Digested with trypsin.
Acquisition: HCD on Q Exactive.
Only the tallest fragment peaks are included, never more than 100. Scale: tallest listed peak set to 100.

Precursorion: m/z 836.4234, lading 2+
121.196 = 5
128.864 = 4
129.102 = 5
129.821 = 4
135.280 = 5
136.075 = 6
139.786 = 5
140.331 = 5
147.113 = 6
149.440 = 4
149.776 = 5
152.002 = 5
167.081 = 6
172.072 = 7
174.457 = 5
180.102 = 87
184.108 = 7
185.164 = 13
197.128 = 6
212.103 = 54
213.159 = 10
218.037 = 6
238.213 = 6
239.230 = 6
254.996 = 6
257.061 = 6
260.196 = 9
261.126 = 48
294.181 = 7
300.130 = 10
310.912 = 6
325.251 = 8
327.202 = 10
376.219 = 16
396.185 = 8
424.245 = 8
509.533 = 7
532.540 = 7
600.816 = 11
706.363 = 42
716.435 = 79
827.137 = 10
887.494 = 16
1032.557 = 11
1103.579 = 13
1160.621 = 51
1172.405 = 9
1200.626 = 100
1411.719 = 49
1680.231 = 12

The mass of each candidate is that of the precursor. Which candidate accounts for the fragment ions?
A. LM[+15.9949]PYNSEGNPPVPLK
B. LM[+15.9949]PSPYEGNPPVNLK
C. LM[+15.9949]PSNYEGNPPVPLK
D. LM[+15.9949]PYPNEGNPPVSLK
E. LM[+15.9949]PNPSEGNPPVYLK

E fits best. The number of matched b and y ions is 5 for A, 5 for B, 5 for C, 5 for D and 10 for E.

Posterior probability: 99%
Peak assignments: 147.113 y1, 260.196 y2, 716.435 y6, 887.494 y8, 1103.579 y10, 1200.626 y11, 600.816 y11²⁺, 1411.719 y13, 706.363 y13²⁺, 261.126 b2, 129.102 y1-H2O, 197.128 b2-CH4SO, 294.181 b3-CH4SO, 172.072 int GN, 184.108 int PN-CO, 212.103 int PN, 396.185 int PNPS, 136.075 immonium Y
Probable co-eluting peptide: IVNGQGADTDIVIASAK/2 at m/z 836.45, with 213.159 b2, 327.202 b3, 376.219 y4, 1032.557 y10, 1160.621 y12